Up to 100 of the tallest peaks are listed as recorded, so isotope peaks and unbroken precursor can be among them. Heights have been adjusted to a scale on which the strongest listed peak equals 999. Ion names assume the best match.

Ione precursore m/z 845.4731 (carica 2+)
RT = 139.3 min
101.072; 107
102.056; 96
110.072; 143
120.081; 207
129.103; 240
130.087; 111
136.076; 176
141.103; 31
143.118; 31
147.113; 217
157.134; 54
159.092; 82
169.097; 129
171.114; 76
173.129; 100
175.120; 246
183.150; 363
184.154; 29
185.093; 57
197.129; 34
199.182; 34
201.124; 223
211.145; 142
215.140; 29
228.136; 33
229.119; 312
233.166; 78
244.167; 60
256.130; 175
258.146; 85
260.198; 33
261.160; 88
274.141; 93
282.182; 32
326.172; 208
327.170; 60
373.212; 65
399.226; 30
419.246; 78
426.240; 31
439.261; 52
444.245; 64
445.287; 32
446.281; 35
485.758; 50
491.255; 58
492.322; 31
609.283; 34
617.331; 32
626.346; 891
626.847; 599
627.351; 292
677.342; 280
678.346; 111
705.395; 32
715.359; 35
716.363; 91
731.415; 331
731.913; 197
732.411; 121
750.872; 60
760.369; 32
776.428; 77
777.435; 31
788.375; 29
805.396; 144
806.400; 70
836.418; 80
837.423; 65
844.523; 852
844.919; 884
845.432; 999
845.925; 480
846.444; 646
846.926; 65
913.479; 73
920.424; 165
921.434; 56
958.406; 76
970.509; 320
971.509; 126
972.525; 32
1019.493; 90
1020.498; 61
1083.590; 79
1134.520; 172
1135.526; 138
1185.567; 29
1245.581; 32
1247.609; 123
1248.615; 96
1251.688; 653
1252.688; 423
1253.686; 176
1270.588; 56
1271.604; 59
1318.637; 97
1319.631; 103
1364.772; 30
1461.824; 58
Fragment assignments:
175.120	y1
491.255	y5
705.395	y7
776.428	y8
913.479	y9
970.509	y10
485.758	y10^2
1083.590	y11
1251.688	y13
626.346	y13^2
1364.772	y14
1461.824	y15
731.415	y15^2
229.119	b2
326.172	b3
439.261	b4
201.124	a2
141.103	internal-PA-CO
143.118	internal-IG-CO
169.097	internal-PA
171.114	internal-IG
183.150	internal-PI-CO
197.129	internal-TL-H2O
211.145	internal-PI
215.140	internal-TL
282.182	internal-IPA
492.322	internal-PIPAI
102.056	imm. E
110.072	imm. H
184.154	internal-PI-CO M+1
626.847	y13^2 M+1
627.351	y13^2 M+2
731.913	y15^2 M+1
732.411	y15^2 M+2
777.435	y8 M+1
971.509	y10 M+1
1252.688	y13 M+1
1253.686	y13 M+2
Call: VEPIPAIGHATLGTASR
Match probability: 0.99
Not ruled out: none
Modified residues: none
Formula: C74H124N22O23
Calculated mass: 1688.9210 Da
Matched intensity: 44%
Backbone bonds with an ion: 10 of 16
Precursor neutral mass: 1688.932 Da
Probably mixed in: SSVVALDVDQPGANYR [z=2] - b3 274.141, b4 373.212, b5 444.245, y6 677.342, y7 805.396, y8 920.424, y9 1019.493, y10 1134.520, y11 1247.609, y12 1318.637

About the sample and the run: Derived from Homo sapiens. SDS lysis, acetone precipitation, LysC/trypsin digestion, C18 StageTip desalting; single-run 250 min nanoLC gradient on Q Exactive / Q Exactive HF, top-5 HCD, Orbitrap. Sample details: material: cell line; strain: A2780. Proteins were digested with trypsin. Fragmentation type: HCD.